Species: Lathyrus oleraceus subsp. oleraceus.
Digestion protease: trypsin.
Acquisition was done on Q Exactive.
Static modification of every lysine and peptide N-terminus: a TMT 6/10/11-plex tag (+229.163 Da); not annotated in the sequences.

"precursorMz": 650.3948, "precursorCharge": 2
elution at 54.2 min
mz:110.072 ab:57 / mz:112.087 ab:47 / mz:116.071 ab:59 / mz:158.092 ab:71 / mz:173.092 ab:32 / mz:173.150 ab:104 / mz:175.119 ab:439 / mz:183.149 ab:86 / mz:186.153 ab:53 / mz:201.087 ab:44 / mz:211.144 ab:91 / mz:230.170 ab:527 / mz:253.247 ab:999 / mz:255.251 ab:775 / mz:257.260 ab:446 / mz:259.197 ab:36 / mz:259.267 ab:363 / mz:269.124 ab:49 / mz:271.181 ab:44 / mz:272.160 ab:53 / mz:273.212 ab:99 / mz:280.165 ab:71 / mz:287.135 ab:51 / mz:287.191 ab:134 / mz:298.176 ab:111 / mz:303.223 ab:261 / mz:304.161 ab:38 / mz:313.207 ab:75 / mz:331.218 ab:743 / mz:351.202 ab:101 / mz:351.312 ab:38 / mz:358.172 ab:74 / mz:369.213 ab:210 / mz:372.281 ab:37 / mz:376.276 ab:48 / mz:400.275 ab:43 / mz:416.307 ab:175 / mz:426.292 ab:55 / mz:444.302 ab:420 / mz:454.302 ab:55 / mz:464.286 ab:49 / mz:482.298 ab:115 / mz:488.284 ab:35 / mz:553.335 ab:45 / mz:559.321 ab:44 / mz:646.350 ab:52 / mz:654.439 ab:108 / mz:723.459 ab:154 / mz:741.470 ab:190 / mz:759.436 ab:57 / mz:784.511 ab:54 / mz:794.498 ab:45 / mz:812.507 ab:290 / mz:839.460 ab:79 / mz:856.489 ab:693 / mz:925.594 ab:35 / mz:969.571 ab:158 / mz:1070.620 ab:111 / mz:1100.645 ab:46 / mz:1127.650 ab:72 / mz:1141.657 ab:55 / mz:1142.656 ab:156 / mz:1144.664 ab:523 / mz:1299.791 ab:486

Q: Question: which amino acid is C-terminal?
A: Arginine [R].

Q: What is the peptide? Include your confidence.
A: {"TIPLSAIAER": 0.99}

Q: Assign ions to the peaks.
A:
mz,ion
112.087,immonium R-NH3
158.092,y1-NH3
175.119,y1
230.170,tag ion
272.160,int LSA
280.165,y5 2+
287.135,y2-NH3
298.176,int PLS
303.223,a1
304.161,y2
331.218,b1
358.172,y3-NH3
369.213,int PLSA
416.307,a2
426.292,b2-H2O
444.302,b2
482.298,int PLSAI
488.284,y4
553.335,int PLSAIA
559.321,y5
646.350,y6
654.439,b4
723.459,b5-H2O
741.470,b5
759.436,y7
784.511,a6
794.498,b6-H2O
812.507,b6
839.460,y8-NH3
856.489,y8
925.594,b7
969.571,y9
1299.791,parent

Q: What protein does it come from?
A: 26S proteasome non-ATPase regulatory subunit 13 B (KIW84_024065, A0A9D4YEL6, Pisum sativum), residues 299 to 308.